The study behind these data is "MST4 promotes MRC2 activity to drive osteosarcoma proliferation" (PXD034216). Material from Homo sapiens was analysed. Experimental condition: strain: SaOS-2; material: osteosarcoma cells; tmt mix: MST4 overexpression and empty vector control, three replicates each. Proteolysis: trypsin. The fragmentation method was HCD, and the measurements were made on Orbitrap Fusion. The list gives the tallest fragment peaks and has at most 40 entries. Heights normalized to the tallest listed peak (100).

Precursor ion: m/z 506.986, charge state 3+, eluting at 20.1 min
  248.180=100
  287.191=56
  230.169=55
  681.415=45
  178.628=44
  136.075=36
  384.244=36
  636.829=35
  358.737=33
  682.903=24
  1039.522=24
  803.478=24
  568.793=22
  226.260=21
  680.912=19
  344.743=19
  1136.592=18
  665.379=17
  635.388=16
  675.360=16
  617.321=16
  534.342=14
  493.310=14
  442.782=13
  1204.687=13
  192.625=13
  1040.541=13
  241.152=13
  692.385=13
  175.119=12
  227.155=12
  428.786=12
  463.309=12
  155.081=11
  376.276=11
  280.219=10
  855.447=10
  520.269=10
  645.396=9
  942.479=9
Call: (tmt)-K(tmt)EPATASK(tmt)
Chance of being right: 99%
PTMs: a TMT 6/10/11-plex tag on the N-terminus, a TMT 6/10/11-plex tag on K1 and a TMT 6/10/11-plex tag on K8
Explained intensity: 21%
Cleavages seen: 5 of 7
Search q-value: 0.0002
Source protein: DNA polymerase subunit gamma-1 (POLG, P54098)
Position in protein: 505-512
Taxon: Homo sapiens
Precursor neutral mass: 1517.936 Da
Labelled peaks: 376.276 -> y1, 463.309 -> y2, 534.342 -> y3, 635.388 -> y4, 803.478 -> y6, 358.737 -> b2(2+), 442.782 -> b4(2+), 493.310 -> b5(2+), 230.169 -> intact tag